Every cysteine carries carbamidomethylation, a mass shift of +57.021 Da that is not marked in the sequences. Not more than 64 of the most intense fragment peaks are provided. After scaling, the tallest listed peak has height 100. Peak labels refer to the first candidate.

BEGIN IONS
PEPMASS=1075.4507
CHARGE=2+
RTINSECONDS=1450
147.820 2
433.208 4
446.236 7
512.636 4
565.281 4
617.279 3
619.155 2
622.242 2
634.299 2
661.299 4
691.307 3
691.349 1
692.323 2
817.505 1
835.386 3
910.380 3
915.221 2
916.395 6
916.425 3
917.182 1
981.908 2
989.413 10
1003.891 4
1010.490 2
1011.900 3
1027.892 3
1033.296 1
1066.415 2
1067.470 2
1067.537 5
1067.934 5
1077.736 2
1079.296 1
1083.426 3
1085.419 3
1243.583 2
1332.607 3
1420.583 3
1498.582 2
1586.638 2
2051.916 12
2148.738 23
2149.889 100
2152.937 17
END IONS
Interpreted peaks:
446.24  y4
617.28  y6-NH3
634.30  y6
691.31  y7
916.43  y9
989.41  y19(2+)
1066.42  y10-NH3
1067.47  b11
1083.43  y10
1498.58  y14
2149.89  precursor
Shortlist:
* TAFGTSSAQTDS(+79.97)PQGGMPSSR (prob. 0.90)
Mods: phosphorylation on S12 | Chemical formula: C83H133N26O37PS | Theoretical neutral mass: 2148.8783 Da | Error: +4.0 ppm | Matched intensity: 51% | Bonds covered: 7 of 20 | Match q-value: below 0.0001 | Measured neutral mass: 2148.887 Da | Order not fixed by the main ion series: T1-A2, F3-S7, A8-D11, P13-Q14, G16-M17, P18-R21

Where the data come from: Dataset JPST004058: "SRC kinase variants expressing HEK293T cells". Sample origin: Homo sapiens. Conditions of this sample: strain: HEK293T; material: cell lysate; extract: TiO2 phosphopeptide enrichment. Protease used: trypsin.